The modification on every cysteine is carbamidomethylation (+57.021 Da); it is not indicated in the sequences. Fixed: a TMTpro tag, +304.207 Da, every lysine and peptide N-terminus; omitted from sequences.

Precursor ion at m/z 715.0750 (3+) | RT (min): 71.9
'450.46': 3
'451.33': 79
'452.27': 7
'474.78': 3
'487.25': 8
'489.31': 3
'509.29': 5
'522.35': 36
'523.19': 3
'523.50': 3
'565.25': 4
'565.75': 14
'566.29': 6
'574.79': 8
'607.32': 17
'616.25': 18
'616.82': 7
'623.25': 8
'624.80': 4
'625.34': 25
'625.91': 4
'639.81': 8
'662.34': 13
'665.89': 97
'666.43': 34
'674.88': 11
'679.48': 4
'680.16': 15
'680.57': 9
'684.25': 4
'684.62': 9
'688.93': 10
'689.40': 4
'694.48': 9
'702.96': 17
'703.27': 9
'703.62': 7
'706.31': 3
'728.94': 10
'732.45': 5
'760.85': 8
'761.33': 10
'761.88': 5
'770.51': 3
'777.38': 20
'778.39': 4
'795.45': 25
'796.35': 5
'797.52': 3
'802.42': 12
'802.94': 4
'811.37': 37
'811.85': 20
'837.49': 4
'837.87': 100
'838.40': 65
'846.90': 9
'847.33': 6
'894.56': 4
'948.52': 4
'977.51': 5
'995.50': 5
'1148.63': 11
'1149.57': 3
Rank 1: TAQTLESITVDGTAK, probability 0.99
Modifications: only the fixed ones
Molecular formula: C80[13C]14H161N19[15N]4O32
Mass error: +0.1 ppm
Backbone bonds with an ion: 9 of 14
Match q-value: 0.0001
Species: Streptomyces formicae
Order not fixed by the main ion series: T1-T4, L5-E6, S7-I8
Fragment annotation: 451.33 [y1] | 522.35 [y2] | 623.25 [y3] | 795.45 [y5] | 894.56 [y6] | 995.50 [y7] | 706.31 [b4] | 948.52 [b6] | 1148.63 [b8] | 574.79 [b8^2] | 625.34 [b9^2] | 674.88 [b10^2] | 732.45 [b11^2] | 811.37 [b13^2] | 846.90 [b14^2] | 777.38 [y5-18] | 977.51 [y7-18] | 689.40 [b4-17] | 509.29 [b7-18^2] | 665.89 [b10-18^2] | 837.87 [b14-18^2] | 760.85 [b12^2 or y12-18^2] | 802.42 [b5-17 or b13-18^2] | 452.27 [y1 isotope] | 523.19 [y2 isotope] | 796.35 [y5 isotope] | 1149.57 [b8 isotope]

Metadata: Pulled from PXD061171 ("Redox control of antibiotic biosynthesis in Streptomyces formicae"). Origin (species): Streptomyces formicae. Recorded for this sample: material: whole-cell biomass; medium: SFM agar; time: 5 days growth. The proteins had been digested by trypsin. For these measurements the instrument was Orbitrap Eclipse and fragmentation was done by CID. Expect fragment mass errors of up to 0.5 m/z.